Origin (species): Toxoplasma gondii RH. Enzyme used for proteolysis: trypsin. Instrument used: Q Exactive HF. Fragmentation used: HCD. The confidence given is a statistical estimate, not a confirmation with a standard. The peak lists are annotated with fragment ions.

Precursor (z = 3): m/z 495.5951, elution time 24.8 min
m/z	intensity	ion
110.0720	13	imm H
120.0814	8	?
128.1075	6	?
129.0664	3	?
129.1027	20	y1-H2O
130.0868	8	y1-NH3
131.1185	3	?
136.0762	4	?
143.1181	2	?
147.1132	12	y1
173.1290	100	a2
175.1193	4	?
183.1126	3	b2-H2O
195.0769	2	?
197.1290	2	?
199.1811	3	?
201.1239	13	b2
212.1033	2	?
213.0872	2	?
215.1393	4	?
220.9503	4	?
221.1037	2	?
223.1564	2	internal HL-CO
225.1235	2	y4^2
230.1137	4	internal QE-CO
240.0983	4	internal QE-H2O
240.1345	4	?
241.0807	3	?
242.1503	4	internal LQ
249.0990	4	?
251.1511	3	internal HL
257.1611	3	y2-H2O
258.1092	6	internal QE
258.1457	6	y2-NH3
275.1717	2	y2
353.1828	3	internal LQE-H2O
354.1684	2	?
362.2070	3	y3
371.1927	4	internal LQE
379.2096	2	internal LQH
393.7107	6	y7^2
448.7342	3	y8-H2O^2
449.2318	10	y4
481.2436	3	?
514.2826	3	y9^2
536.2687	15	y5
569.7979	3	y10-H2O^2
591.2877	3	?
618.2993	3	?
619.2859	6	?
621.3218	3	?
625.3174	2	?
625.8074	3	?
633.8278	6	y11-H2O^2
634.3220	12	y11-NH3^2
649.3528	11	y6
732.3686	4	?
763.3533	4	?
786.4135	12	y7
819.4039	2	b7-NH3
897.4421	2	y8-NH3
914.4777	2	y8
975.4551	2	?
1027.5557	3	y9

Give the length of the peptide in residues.
Residues: 13.

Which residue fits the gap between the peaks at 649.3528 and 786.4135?
A difference of 137.0607 is observed; it matches histidine (H), residue mass 137.0589.

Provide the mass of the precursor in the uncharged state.
In daltons, 1483.763, from (m/z − 1.00728) × 3.

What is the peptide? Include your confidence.
- SLQELQHLSSSQK (confidence 99%)

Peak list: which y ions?
y1, y2, y3, y4, y5, y6, y7, y8 and y9.

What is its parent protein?
Rhoptry kinase family protein ROP29 (BN1205_089705, A0A0F7V045), residues 298 to 310; the same sequence is also encoded elsewhere (other genes: 1).